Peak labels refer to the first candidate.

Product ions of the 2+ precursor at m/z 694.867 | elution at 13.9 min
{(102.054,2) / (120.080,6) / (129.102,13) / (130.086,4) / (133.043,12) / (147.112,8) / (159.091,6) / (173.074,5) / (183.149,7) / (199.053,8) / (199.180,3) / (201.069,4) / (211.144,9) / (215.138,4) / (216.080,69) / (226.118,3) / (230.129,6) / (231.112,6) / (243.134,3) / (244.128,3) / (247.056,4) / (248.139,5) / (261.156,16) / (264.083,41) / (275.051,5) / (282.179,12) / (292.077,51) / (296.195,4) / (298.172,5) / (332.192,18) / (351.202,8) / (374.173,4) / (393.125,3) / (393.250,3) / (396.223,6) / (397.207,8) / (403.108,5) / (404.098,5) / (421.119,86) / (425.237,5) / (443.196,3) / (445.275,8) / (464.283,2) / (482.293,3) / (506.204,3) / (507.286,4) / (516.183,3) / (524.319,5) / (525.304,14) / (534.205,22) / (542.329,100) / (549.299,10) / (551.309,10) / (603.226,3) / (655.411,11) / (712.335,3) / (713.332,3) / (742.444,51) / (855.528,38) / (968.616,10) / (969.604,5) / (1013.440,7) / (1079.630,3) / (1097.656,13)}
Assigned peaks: y_1 +K at 147.112, y_2 +N at 261.156, y_3 +A at 332.192, y_4 +L at 445.275, y_5 +P at 542.329, y_6 +L at 655.411, y_7 +S at 742.444, y_8 +I at 855.528, y_9 +L at 968.616, y_10 +E at 1097.656, b_2 +C(+57.02)M at 292.077, b_3 +E at 421.119, b_4 +L at 534.205, y_1-H2O at 129.102, y_1-NH3 at 130.086, y_2-NH3 at 244.128, y_5-NH3 at 525.304, b_3-H2O at 403.108, a_1 at 133.043, a_2 at 264.083, a_3 at 393.125, LP-CO internal at 183.149, LP internal at 211.144, EL-CO internal at 215.138, EL internal at 243.134, PLA internal at 282.179, MEL internal at 374.173, PLAN internal at 396.223, imm. E at 102.054
Top hit: C(+57.02)MELISLPLANK
How sure: firm, 99%
Modified residues: carbamidomethylation on C1 | Monoisotopic mass: 1387.7203 Da | Explained intensity: 71% | Cleavages seen: 10 of 11 | Neutral mass: 1387.719 Da | Order not shown by the fragments: C1-M2

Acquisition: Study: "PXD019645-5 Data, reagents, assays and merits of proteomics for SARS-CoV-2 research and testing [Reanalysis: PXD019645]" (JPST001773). Cell lysate digested and fractionated offline (about 48 fractions); fractions analysed by LC-MS/MS on an Orbitrap Fusion Lumos, processed with MaxQuant. enzyme=trypsin. These spectra were measured on Orbitrap Fusion Lumos.